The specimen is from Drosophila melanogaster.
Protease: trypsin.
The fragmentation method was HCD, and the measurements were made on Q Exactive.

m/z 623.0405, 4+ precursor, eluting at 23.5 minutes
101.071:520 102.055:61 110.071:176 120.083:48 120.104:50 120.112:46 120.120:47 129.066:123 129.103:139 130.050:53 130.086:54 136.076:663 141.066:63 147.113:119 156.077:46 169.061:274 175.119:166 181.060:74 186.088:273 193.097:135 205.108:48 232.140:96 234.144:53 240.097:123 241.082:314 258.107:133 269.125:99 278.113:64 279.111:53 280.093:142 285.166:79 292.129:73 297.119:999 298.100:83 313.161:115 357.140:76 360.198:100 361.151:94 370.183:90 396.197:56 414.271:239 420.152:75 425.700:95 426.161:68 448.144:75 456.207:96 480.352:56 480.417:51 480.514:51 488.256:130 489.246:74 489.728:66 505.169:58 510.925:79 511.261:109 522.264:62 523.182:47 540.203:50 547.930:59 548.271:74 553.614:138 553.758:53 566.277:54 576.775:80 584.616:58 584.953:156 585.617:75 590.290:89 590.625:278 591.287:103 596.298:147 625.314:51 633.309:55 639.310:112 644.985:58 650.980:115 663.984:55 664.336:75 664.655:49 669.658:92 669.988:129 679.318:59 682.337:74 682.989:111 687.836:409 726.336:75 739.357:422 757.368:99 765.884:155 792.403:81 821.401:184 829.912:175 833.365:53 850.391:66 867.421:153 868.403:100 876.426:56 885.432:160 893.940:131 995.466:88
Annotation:
- y1, 175.12
- y2, 232.14
- y3, 360.20
- y4, 488.26
- y5, 625.31
- y5^2+, 313.16
- y6, 682.34
- y7, 739.36
- y7^2+, 370.18
- y8, 867.42
- y9, 995.47
- y12^2+, 639.31
- y13^2+, 687.84
- y14^2+, 765.88
- y14^3+, 510.93
- y15^2+, 829.91
- y15^3+, 553.61
- y16^2+, 893.94
- y16^3+, 596.30
- y18^3+, 669.66
- b2, 169.06
- b3, 297.12
- b4, 426.16
- b6, 540.20
- y8-NH3, 850.39
- y8-NH3^2+, 425.70
- y9-NH3^2+, 489.73
- y10-NH3^2+, 553.76
- y13-NH3^2+, 679.32
- y14-NH3^2+, 757.37
- y15-NH3^2+, 821.40
- y16-NH3^2+, 885.43
- b3-H2O, 279.11
- b3-NH3, 280.09
- b6-NH3, 523.18
- a2, 141.07
- a3, 269.13
- int. GQ, 186.09
- int. QE-H2O, 240.10
- int. QE, 258.11
- int. GGY, 278.11
- int. QR, 285.17
- int. YQ, 292.13
- imm(Q), 101.07
- imm(E), 102.06
- imm(H), 110.07
- imm(Y), 136.08
- y14^3+ iso1, 511.26
- y18^3+ iso1, 669.99
Rank 1: [Gln->pyro-Glu]-QGQEGGYQQRPPGQQQGGHQQGR
Estimated confidence: very high
Modifications: cyclisation to pyroglutamate on the N-terminus
Error: -0.5 ppm
Matched intensity: 64%
Bond coverage: 19 of 22
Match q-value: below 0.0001
Protein match: Protein argonaute-2 (AGO2, Q9VUQ5)
Taxon: Drosophila melanogaster
Residues whose order the peaks leave open: Q1-G2, P12-Q14